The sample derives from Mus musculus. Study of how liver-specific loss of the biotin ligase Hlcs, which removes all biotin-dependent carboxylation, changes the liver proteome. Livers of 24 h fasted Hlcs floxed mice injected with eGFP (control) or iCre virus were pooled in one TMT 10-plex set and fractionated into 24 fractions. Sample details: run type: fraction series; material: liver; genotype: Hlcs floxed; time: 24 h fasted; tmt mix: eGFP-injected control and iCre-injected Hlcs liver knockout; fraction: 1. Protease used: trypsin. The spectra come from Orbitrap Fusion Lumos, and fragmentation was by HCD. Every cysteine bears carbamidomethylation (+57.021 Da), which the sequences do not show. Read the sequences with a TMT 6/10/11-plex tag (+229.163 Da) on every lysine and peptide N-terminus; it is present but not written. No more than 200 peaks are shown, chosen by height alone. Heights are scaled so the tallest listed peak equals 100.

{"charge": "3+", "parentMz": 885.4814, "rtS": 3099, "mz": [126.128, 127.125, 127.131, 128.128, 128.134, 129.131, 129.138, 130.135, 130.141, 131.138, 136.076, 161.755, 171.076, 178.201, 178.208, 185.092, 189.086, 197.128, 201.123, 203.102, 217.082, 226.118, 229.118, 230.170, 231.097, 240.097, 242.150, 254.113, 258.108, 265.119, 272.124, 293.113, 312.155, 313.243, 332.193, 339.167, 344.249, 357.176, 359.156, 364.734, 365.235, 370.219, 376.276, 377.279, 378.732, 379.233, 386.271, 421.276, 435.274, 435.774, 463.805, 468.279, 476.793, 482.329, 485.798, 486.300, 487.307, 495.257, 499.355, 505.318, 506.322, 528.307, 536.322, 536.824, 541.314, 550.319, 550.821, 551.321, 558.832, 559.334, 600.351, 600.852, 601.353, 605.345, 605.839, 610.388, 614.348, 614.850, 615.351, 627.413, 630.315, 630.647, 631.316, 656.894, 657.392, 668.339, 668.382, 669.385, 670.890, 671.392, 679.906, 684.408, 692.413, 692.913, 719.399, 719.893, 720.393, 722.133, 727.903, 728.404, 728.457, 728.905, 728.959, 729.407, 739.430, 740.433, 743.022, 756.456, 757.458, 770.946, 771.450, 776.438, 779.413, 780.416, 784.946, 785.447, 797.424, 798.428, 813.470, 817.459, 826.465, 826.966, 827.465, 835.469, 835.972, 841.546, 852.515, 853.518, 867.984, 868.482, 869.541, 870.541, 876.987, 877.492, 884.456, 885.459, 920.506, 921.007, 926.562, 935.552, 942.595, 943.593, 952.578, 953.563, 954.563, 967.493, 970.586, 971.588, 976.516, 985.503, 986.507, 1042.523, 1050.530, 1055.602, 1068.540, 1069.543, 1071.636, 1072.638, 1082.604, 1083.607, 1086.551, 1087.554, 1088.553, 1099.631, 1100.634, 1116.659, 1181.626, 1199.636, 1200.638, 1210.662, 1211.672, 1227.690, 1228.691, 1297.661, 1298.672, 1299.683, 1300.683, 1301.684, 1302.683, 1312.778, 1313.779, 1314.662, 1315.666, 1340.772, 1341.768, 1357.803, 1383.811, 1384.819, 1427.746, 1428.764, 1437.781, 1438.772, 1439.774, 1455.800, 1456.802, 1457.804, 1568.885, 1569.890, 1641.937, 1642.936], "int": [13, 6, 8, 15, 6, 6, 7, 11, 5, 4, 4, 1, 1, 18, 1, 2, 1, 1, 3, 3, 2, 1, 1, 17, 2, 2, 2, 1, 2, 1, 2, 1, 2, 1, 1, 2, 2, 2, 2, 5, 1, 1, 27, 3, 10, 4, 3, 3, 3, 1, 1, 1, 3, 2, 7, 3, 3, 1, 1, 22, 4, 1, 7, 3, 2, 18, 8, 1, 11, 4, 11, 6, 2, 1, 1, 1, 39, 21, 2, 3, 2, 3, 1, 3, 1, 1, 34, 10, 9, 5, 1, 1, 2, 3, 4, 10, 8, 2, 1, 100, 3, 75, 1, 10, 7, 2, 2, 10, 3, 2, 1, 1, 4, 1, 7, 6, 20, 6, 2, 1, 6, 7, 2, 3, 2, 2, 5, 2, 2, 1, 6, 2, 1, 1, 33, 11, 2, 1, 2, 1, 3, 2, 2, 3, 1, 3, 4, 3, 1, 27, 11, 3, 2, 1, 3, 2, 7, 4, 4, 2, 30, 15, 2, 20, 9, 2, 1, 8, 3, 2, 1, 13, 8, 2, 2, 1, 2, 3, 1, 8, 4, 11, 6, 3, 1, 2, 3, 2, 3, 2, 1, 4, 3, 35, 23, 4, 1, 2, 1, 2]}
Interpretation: RIQEITEQLDITTSEYEK
Conf.: 99%
Elemental formula: C110[13C]8H194N26[15N]2O40
Calculated monoisotopic mass: 2653.4216 Da
Precursor error: +0.3 ppm
Intensity explained: 83%
Bond coverage: 16 of 17
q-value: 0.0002
Source protein: 60 kDa heat shock protein, mitochondrial (Hspd1, P63038)
Residues: 370-387
Taxon: Mus musculus
Measured neutral mass: 2653.422 Da
Order not shown by the fragments: T13-S14
Labelled peaks: 728.404 b(10)^2, 728.905 b(10)^2 isotope, 614.348 b(8)^2, 1455.800 b(10), 668.382 y(3), 1086.551 y(7), 376.276 y(1), 985.503 y(6), 1456.802 b(10) isotope, 505.318 y(2), 614.850 b(8)^2 isotope, 1099.631 b(7), 797.424 y(4), 550.319 b(7)^2, 230.170 whole tag, 128.128 reporter ion, 1087.554 y(7) isotope, 126.128 reporter ion, 1227.690 b(8), 986.507 y(6) isotope, 130.135 reporter ion, 1314.662 y(9), 378.732 b(4)^2, 756.456 b(4), 669.385 y(3) isotope, 719.893 b(10)-NH3^2, 729.407 b(10)^2 2nd isotope, 670.890 b(9)^2, 1100.634 b(7) isotope, 1228.691 b(8) isotope, 550.821 b(7)^2 isotope, 1312.778 a(9), 720.393 b(10)-NH3^2 isotope, 127.131 reporter ion, 1199.636 y(8), 739.430 b(4)-NH3, 129.138 reporter ion, 826.966 b(12)-H2O^2 isotope, 1071.636 a(7), 485.798 b(6)^2, 784.946 b(11)^2, 869.541 b(5), 128.134 reporter ion, 1315.666 y(9) isotope, 826.465 b(12)-H2O^2, 785.447 b(11)^2 isotope, 798.428 y(4) isotope, 129.131 reporter ion, 127.125 reporter ion, 852.515 b(5)-NH3, 130.141 reporter ion, 671.392 b(9)^2 isotope, 970.586 b(6), 1457.804 b(10) 2nd isotope, 1438.772 b(10)-NH3, 1313.779 a(9) isotope, 1082.604 b(7)-NH3, 136.076 imm. Y, 379.233 b(4)^2 isotope, 779.413 y(4)-H2O, 1072.638 a(7) isotope, 131.138 reporter ion, 506.322 y(2) isotope, 719.399 b(10)-H2O^2, 1439.774 b(10)-NH3 isotope, 386.271 b(1), 757.458 b(4) isotope, 487.307 y(2)-H2O, 1068.540 y(7)-H2O, 953.563 b(6)-NH3, 476.793 b(6)-H2O^2, 486.300 b(6)^2 isotope, 1200.638 y(8) isotope, 967.493 y(6)-H2O, 627.413 b(3), 377.279 y(1) isotope, 201.123 int LD-CO, 728.457 a(4), 835.469 b(12)^2, 1427.746 y(10), 1340.772 b(9), 435.274 b(5)^2, 203.102 int TT, 942.595 a(6), 971.588 b(6) isotope, 1069.543 y(7)-H2O isotope, 835.972 b(12)^2 isotope, 359.156 int TEQ, 357.176 int QLD, 870.541 b(5) isotope, 1569.890 b(11) isotope, 217.082 int SE, 1083.607 b(7)-NH3 isotope, 541.314 b(7)-H2O^2, 1088.553 y(7) 2nd isotope, 1210.662 b(8)-NH3, 841.546 a(5), 185.092 int TT-H2O, 740.433 b(4)-NH3 isotope, 853.518 b(5)-NH3 isotope, 240.097 int QE-H2O, 231.097 int TE, 943.593 a(6) isotope, 952.578 b(6)-H2O, 827.465 b(12)-H2O^2 2nd isotope, 920.506 b(14)-H2O^2, 242.150 int IQ, 258.108 int QE, 482.329 b(2)-NH3, 615.351 b(8)^2 2nd isotope, 265.119 int EY-CO, 776.438 b(11)-NH3^2, 229.118 int LD, 1568.885 b(11), 1181.626 y(8)-H2O, 171.076 int TS-H2O, 1341.768 b(9) isotope, 605.839 b(8)-NH3^2, 605.345 b(8)-H2O^2, 551.321 b(7)^2 2nd isotope, 876.987 b(13)-H2O^2, 610.388 b(3)-NH3, 954.563 b(6)-NH3 isotope, 435.774 b(5)^2 isotope, 370.219 b(4)-NH3^2, 877.492 b(13)-H2O^2 isotope, 921.007 b(14)-H2O^2 isotope, 499.355 b(2), 1211.672 b(8)-NH3 isotope, 293.113 int EY, 780.416 y(4)-H2O isotope, 189.086 int TS, 1437.781 b(10)-H2O